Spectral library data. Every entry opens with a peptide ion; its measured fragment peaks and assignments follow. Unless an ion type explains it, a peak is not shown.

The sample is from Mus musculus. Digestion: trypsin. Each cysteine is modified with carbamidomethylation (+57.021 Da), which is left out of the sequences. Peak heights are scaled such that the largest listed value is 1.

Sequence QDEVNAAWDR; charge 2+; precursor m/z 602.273
(101.071 0.35) = a1;(102.055 0.23) = immonium E;
(175.119 0.74) = y1;(226.082 0.23) = b2-H2O;
(227.066 0.26) = b2-NH3;(244.092 0.33) = b2;
(290.145 0.16) = y2;(355.122 0.19) = b3-H2O;
(356.108 0.30) = b3-NH3;(373.135 0.17) = b3;
(476.225 0.26) = y3;(547.262 0.43) = y4;
(593.265 0.80) = precursor-H2O^2;(618.298 0.41) = y5;
(640.250 0.14) = b6-NH3;(715.320 0.20) = y6-NH3;
(732.341 1.00) = y6;(831.408 0.37) = y7;
(960.458 0.28) = y8;(1075.478 0.20) = y9
Match confidence: confident, 99%

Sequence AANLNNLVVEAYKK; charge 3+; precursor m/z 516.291
(102.055 0.10) = immonium E;(115.087 0.59) = a2;
(129.102 1.00) = y1-H2O;(130.086 0.13) = y1-NH3;
(136.076 0.79) = immonium Y;(143.081 0.30) = b2;
(147.113 0.22) = y1;(257.124 0.18) = b3;
(275.207 0.16) = y2;(300.155 0.11) = int VEA;
(342.177 0.17) = int NLN;(509.307 0.16) = y4;
(638.352 0.23) = y5;(737.417 0.54) = y6;
(836.485 0.42) = y7;(1177.656 0.11) = y10
Match confidence: confident, 99%